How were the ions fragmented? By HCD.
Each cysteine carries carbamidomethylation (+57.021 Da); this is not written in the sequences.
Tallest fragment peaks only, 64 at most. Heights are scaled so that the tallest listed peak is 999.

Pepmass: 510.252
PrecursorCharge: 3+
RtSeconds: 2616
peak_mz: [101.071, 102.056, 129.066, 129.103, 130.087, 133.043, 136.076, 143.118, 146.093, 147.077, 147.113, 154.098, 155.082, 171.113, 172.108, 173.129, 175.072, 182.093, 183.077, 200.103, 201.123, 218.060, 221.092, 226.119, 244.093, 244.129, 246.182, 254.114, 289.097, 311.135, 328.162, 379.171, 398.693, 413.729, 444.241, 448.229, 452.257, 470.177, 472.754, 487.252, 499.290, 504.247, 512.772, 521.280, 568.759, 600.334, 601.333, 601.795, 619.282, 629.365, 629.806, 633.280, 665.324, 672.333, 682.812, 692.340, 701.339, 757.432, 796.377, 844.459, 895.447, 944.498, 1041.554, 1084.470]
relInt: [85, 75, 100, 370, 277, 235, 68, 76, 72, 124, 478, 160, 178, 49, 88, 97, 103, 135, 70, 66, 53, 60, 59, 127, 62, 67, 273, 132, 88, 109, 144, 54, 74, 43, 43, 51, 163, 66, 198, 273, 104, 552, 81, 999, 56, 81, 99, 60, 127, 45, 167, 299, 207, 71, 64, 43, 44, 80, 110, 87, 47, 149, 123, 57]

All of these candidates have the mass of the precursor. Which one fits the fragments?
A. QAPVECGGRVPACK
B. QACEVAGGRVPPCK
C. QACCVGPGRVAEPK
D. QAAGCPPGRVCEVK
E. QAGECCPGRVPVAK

Selected: D, QAAGCPPGRVCEVK. The counts of b and y ions that match are 4 for A, 3 for B, 4 for C, 10 for D and 3 for E.

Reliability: very strong
What each peak is:
mz,ion
147.113,y1
246.182,y2
944.498,y8
472.754,y8(2+)
1041.554,y9
521.280,y9(2+)
629.806,y11(2+)
665.324,y12(2+)
200.103,b2
328.162,b4
129.103,y1-H2O
130.087,y1-NH3
512.772,y9-NH3(2+)
182.093,b2-H2O
183.077,b2-NH3
254.114,b3-NH3
311.135,b4-NH3
470.177,b5-H2O
568.759,b11-H2O(2+)
633.280,b12-H2O(2+)
682.812,b13-H2O(2+)
101.071,a1
172.108,a2
504.247,p-H2O(3+)
129.066,internal-AG
155.082,internal-PG
218.060,internal-GC
289.097,internal-AGC
102.056,immonium E
133.043,immonium C(cam)